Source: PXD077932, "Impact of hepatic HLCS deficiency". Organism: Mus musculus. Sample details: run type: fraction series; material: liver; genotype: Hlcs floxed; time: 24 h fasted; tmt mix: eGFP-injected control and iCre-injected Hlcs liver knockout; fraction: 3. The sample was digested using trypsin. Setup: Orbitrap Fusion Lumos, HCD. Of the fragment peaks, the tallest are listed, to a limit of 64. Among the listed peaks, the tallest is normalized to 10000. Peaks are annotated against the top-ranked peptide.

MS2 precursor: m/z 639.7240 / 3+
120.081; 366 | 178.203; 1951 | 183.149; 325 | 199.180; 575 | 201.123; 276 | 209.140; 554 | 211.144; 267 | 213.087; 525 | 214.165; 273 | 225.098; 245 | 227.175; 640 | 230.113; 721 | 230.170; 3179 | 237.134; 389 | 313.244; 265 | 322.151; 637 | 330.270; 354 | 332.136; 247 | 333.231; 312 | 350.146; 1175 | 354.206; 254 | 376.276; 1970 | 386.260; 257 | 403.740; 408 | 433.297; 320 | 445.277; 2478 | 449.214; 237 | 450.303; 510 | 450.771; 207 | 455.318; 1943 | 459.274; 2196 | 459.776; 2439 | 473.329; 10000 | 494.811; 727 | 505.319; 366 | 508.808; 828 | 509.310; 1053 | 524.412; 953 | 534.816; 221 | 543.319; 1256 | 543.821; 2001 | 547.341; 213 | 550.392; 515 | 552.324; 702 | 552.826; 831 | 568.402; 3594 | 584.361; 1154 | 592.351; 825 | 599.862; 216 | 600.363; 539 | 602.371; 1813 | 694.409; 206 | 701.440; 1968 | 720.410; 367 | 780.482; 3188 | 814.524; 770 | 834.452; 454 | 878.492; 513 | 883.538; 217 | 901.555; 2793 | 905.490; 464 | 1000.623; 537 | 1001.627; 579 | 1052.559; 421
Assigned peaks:
- int. PL-CO, 183.149
- int. SI, 201.123
- int. HV-CO, 209.140
- int. PL, 211.144
- int. PD, 213.087
- whole tag, 230.170
- int. HV, 237.134
- a(1)+, 330.270
- b(4)++, 333.231
- int. PDH, 350.146
- y(1)+, 376.276
- int. PDHV, 449.214
- b(2)+, 455.318
- b(6)++, 459.274
- b(6)++ isotope, 459.776
- y(2)+, 473.329
- b(7)++, 508.808
- b(7)++ isotope, 509.310
- b(8)-H2O++, 543.319
- b(3)-H2O+, 550.392
- b(8)++, 552.324
- b(8)++ isotope, 552.826
- b(3)+, 568.402
- y(3)-H2O+, 584.361
- b(9)-H2O++, 599.862
- y(3)+, 602.371
- y(4)+, 701.440
- b(5)+, 780.482
- y(5)+, 814.524
- y(6)-H2O+, 883.538
- y(6)+, 901.555
- y(7)+, 1000.623
- y(7)+ isotope, 1001.627
Rank 1: K(+229.16)PLPDHVSIVEPK(+229.16) [0.95]
Mods: a TMT 6/10/11-plex tag on K1 and a TMT 6/10/11-plex tag on K13; Molecular formula: C83[13C]8H151N19[15N]2O23; Share of listed intensity explained: 72%; Backbone bonds with an ion: 11 of 12; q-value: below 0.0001; Organism: Mus musculus